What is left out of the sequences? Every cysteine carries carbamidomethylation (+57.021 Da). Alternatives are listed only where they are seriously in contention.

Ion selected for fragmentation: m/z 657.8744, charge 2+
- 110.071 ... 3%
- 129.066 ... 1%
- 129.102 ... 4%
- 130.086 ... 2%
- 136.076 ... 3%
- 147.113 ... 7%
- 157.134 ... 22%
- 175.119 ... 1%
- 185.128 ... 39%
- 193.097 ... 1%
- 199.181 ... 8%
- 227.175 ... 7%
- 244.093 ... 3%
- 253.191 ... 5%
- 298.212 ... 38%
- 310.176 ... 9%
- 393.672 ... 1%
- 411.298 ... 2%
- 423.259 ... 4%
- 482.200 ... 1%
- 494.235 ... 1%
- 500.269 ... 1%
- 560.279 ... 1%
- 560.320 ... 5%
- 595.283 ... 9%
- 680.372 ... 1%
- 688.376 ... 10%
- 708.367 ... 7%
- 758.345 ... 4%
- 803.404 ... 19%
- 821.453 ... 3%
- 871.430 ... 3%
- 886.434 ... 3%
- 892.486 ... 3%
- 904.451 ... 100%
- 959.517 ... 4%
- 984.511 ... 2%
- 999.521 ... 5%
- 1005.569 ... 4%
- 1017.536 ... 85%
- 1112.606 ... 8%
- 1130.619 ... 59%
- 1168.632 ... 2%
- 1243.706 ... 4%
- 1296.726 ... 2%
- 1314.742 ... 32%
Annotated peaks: 904.451 y7 | 1017.536 y8 | 1130.619 y9 | 185.128 b2 | 298.212 b3 | 1314.742 precursor | 157.134 a2 | 803.404 y6 | 688.376 y5 | 310.176 y2 | 199.181 internal LL-CO | 1112.606 y9-H2O | 227.175 internal LL | 147.113 y1 | 999.521 y8-H2O | 560.320 y4 | 1005.569 b9 | 129.102 y1-H2O | 1243.706 y10 | 423.259 y3 | 136.076 Y immonium | 244.093 internal DQ | 892.486 b8 | 886.434 y7-H2O | 110.071 H immonium | 130.086 y1-NH3 | 1168.632 b10 | 411.298 b4 | 482.200 internal TDQH | 494.235 internal DQHL | 500.269 y8-H2O^2
Putative peptide: ALLLTDQHLYK, 0.99
Formula: C61H99N15O17
Backbone bonds with an ion: 10 of 10
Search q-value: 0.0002
Taxon: Homo sapiens
Measured neutral mass: 1313.734 Da
Residues whose order the peaks leave open: none

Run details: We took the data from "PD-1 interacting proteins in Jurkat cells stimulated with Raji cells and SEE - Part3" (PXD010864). The origin of the sample is Homo sapiens. Sample conditions: strain: Jurkat T cells with Raji B cells; material: cell lysate; extract: Strep-Tactin affinity purification of PD-1 complexes. Peptides were produced with trypsin as the protease. Mass spectrometer: Orbitrap Fusion Lumos. The peak lists were processed by MaxQuant, which moves fragments of known charge to their 1+ m/z.